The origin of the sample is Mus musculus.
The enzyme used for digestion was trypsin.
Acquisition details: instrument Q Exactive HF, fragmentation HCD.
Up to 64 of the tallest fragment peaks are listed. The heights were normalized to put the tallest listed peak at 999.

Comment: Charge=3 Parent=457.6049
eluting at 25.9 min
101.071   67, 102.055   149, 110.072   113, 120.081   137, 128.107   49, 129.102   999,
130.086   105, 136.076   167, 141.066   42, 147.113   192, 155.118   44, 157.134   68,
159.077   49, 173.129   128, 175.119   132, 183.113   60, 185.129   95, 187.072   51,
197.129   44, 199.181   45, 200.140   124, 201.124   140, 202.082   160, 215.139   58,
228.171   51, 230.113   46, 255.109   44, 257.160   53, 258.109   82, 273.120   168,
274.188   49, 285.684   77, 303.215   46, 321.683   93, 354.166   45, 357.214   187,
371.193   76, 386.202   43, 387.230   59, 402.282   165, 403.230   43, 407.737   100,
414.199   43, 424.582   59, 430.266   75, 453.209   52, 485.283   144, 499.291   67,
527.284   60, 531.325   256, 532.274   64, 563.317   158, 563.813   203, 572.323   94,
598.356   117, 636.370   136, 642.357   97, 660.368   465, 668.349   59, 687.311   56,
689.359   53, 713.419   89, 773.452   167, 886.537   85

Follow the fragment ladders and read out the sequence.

In neutral form, the 3+ precursor at m/z 457.6049 has a mass of 1369.793 Da.

The y ions, taken from the C-terminus, build up from water plus a proton (19.018):
y1 147.113: +128.095 = K
y2 303.215: +156.102 = R
y3 402.282: +99.067 = V
y4 531.325: +129.043 = E
y5 660.368: +129.043 = E
y6 773.452: +113.084 = L/I
y7 886.537: +113.085 = L/I
Between the last y ion and the whole peptide (MH+): 484.26 = a gap, left open

b ladder from the N-terminus, baseline proton = 1.007:
b2 228.171: +227.164 = perhaps K + V (order unknown)
b(n) 598.356: +370.185 = a gap, left open

Given the precursor mass, the b ion at 228.171 and the y ion at 886.537 break bonds that are 257.10 apart: perhaps A + W, or C(+57.02) + P, or E + Q (order unknown)

Putting the steps together: (227.164 Da)(257.10 Da)LLEEVRK. This is not a full sequence. Mass does not tell L from I, so L stands for either.

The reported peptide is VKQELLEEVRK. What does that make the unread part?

VK weighs 227.163, for the gap of 227.164.
QE weighs 257.101, for the gap of 257.10.
The whole peptide comes to 1369.793 Da, against 1369.793 measured.

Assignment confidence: 99%
Fragment matches:
mz,ion
101.07,Q immonium
102.06,E immonium
129.10,y(1)-18
130.09,y(1)-17
147.11,y(1)
228.17,b(2)
257.16,y(4)-18^2
303.22,y(2)
321.68,y(5)-18^2
371.19,internal QEL
386.20,internal KQE
387.23,y(6)^2
402.28,y(3)
424.58,y(10)^3
499.29,y(8)-18^2
531.33,y(4)
563.32,y(9)-18^2
563.81,y(9)-17^2
572.32,y(9)^2
598.36,b(5)
636.37,y(10)^2
642.36,y(5)-18
660.37,y(5)
773.45,y(6)
886.54,y(7)